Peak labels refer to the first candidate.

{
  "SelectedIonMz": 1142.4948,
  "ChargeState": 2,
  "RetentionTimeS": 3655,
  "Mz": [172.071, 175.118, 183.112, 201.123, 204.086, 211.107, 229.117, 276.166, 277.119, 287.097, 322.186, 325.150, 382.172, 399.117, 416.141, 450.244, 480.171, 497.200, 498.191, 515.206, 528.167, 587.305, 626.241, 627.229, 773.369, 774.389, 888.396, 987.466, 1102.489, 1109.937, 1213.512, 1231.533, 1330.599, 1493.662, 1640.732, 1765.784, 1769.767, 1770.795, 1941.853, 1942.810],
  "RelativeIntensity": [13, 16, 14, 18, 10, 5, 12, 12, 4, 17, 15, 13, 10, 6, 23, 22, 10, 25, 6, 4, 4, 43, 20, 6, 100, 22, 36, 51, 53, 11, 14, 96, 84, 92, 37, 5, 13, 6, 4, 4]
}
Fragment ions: y1 = 175.118; y2 = 322.186; y4 = 450.244; y5 = 587.305; y7 = 773.369; y8 = 888.396; y9 = 987.466; y10 = 1102.489; y11 = 1231.533; y12 = 1330.599; y13 = 1493.662; y14 = 1640.732; y15 = 1769.767; b2 = 229.117; b5 = 515.206; y11-H2O = 1213.512; b2-H2O = 211.107; b3-H2O = 325.150; b4-H2O = 382.172; b5-H2O = 497.200; b6-H2O = 626.241; b6-NH3 = 627.229; a2 = 201.123; internal NG = 172.071; internal EF = 277.119; internal NGD = 287.097; internal NGDE = 416.141
Plausible peptides:
1) EVNGDEFYVEDVDGEHGAFR | 99%
Calculated monoisotopic mass: 2282.9716 Da; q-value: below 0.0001; Neutral mass: 2282.975 Da

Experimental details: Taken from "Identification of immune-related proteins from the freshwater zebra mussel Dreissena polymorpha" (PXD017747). Sample organism: Dreissena polymorpha. Digestion was done with trypsin. Instrument = Q Exactive HF.